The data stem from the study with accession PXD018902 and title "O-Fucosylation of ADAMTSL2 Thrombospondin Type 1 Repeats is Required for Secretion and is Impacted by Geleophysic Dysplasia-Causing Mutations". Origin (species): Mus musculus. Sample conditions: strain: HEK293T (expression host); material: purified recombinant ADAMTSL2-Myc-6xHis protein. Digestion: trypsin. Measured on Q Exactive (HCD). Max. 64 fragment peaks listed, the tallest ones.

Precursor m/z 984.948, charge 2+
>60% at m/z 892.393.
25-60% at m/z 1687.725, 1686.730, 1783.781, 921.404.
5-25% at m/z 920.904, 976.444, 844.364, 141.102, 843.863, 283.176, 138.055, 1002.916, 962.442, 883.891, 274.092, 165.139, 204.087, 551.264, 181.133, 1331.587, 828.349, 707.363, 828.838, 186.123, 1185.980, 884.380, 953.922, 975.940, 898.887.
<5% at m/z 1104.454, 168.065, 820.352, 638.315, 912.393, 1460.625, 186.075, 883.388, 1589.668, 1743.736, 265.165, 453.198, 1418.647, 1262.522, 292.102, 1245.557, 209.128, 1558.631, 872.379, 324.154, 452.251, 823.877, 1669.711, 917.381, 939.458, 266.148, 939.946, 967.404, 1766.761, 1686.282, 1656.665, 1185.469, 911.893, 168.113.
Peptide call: K[+57.0215]PPEESTC[+57.0215]FERPC[+57.0215]FK - 65% / [+57.0215]-KPPEESTC[+57.0215]FERPC[+57.0215]FK - 20%
Neutral mass: 1967.881 Da
Assignments for the first candidate:
265.165,b2-H2O+
266.148,b2-NH3+
283.176,b2+
324.154,internal-PPE
453.198,internal-PPEE
551.264,y4+
638.315,b5+
707.363,y5+
843.863,y13++
844.364,y13++ isotope
883.388,y14-H2O++
892.393,y14++
911.893,b14++
975.940,p-H2O++
976.444,p-NH3++
1262.522,b10+
1331.587,y10+
1418.647,b11+
1460.625,y11+
1589.668,y12+
1669.711,y13-NH3+
1686.730,y13+
1687.725,y13+ isotope
1766.761,y14-NH3+
1783.781,y14+